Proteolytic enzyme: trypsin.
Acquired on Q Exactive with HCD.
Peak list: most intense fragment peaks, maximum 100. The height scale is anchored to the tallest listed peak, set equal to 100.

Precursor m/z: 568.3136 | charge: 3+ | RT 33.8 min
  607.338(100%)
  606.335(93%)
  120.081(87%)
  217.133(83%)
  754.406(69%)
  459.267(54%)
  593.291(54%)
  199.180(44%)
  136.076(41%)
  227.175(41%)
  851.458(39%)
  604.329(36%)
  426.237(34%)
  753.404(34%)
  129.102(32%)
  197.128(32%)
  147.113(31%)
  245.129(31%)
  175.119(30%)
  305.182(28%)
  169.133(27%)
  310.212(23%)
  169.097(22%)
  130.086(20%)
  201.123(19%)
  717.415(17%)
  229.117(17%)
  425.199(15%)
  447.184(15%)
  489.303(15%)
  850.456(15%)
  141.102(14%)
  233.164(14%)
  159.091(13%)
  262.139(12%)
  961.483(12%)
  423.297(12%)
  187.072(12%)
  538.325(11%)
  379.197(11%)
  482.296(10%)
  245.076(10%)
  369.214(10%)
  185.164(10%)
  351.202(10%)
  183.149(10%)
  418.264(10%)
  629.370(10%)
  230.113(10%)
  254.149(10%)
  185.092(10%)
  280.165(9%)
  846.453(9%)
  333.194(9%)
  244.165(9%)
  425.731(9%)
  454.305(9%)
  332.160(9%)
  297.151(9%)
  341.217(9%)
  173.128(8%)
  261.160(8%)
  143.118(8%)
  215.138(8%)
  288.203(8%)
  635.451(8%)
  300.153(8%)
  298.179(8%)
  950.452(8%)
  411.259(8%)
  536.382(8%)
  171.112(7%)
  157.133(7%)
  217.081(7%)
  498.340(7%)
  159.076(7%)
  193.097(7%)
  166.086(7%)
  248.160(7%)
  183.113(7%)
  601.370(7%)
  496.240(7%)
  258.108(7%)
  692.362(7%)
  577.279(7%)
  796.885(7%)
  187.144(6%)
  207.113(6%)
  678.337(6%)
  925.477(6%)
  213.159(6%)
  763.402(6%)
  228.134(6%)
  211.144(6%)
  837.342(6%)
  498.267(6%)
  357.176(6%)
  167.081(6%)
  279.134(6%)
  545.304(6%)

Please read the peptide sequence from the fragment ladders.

With m/z 568.3136 and charge 3+, the precursor has a neutral mass of 1701.919 Da.

y series, reading in from the C-terminus, initial value water plus a proton (19.018):
y1 147.113: +128.095 = K
y2 248.160: +101.047 = T
y3 305.182: +57.022 = G
y4 418.264: +113.082 = L/I
y5 489.303: +71.039 = A
y6 604.329: +115.026 = D
y7 717.415: +113.086 = L/I
y8 846.453: +129.038 = E
y9 961.483: +115.030 = D
What remains between the final y ion and the whole peptide (MH+)? 741.44 = a gap, not read here

b ions, from the N-terminus, starting at a proton (1.007):
b2 169.097: +168.090 = a gap (could be A + P, in either order)
b4 369.214: +200.117 = a gap (could be L/I + S, or T + V, in either order)
b5 482.296: +113.082 = L/I
b6 629.370: +147.074 = F

Joining the ladders at b 629.370 and y 961.483: 113.08 = L/I

Reading, N- to C-terminus: (168.090 Da)(200.117 Da)LFLDELDALGTK (unresolved stretches are given as masses). Any L could be I.

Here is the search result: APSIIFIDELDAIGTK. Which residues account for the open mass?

168.090: AP, 168.090 by calculation
200.117: SI, 200.116 by calculation
Its calculated mass is 1701.919 Da, and the precursor gives 1701.919.

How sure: 0.99
Ions assigned: 120.08 = immonium F | 129.10 = y1-18 | 130.09 = y1-17 | 141.10 = a2 | 147.11 = y1 | 169.10 = b2 | 201.12 = y4-17^2 | 228.13 = a3 | 248.16 = y2 | 300.15 = int. LDA | 305.18 = y3 | 341.22 = a4 | 351.20 = b4-18 | 357.18 = int. DAIG | 369.21 = b4 | 411.26 = int. PSII | 418.26 = y4 | 454.31 = a5 | 482.30 = b5 | 489.30 = y5 | 601.37 = a6 | 604.33 = y6 | 629.37 = b6 | 717.42 = y7 | 846.45 = y8 | 961.48 = y9